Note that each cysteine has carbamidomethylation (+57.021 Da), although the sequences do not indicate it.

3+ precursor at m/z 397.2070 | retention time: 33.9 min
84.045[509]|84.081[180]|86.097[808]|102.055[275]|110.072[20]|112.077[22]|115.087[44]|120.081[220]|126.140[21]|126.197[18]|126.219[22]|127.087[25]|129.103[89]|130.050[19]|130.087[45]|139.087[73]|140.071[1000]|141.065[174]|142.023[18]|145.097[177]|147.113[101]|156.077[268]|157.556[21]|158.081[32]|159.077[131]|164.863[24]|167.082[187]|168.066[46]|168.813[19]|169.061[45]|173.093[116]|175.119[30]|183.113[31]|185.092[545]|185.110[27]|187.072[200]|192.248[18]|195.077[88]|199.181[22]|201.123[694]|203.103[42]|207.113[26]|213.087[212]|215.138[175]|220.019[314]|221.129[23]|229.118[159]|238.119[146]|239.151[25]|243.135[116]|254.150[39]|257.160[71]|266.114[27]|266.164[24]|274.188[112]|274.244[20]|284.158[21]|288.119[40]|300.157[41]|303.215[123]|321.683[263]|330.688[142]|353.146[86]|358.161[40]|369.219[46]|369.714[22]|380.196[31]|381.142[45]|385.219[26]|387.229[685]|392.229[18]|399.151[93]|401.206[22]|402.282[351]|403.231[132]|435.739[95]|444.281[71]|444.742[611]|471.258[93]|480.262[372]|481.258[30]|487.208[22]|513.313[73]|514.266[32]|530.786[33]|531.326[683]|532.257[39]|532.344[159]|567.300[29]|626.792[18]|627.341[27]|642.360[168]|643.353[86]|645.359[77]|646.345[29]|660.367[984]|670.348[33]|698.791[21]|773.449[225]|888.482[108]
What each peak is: 147.113 is y_1 +K; 303.215 is y_2 +R; 402.282 is y_3 +V; 531.326 is y_4 +E; 266.164 is y_4 2+; 660.367 is y_5 +E; 330.688 is y_5 2+; 773.449 is y_6 +L; 387.229 is y_6 2+; 888.482 is y_7 +D; 444.742 is y_7 2+; 480.262 is y_8 2+ +A; 530.786 is y_9 2+ +T; 129.103 is y_1-H2O; 130.087 is y_1-NH3; 513.313 is y_4-H2O; 257.160 is y_4-H2O 2+; 642.360 is y_5-H2O; 321.683 is y_5-H2O 2+; 435.739 is y_7-H2O 2+; 471.258 is y_8-H2O 2+; 213.087 is b_2-H2O; 399.151 is b_4-H2O; 102.055 is a_1; 203.103 is a_2; 145.097 is internal TA-CO; 159.077 is internal AD-CO; 173.093 is internal TA; 187.072 is internal AD; 201.123 is internal DL-CO; 215.138 is internal LE-CO; 229.118 is internal DL; 243.135 is internal LE; 288.119 is internal TAD; 300.157 is internal ADL; 358.161 is internal DLE; 385.219 is internal EVR; 401.206 is internal TADL; 514.266 is internal EEVR; 84.045 is E-H2O immonium; 84.081 is K-NH3 immonium; 86.097 is L/I immonium
Shortlist:
1. ETADLEEVRK	confident, 99%
Mods: none | Molecular formula: C49H84N14O20 | Calculated monoisotopic mass: 1188.5986 Da | Explained intensity: 66% | Source protein: Heat shock 70 kDa protein cognate 5 (Hsc70-5, P29845) | Position in protein: 626-635 | Taxon: Drosophila melanogaster | Observed mass: 1188.599 Da

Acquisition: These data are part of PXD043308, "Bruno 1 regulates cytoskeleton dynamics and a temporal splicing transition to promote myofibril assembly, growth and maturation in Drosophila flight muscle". Species of origin: Drosophila melanogaster. Peptides were produced with trypsin as the protease. The fragmentation method was HCD, and the measurements were made on Q Exactive HF.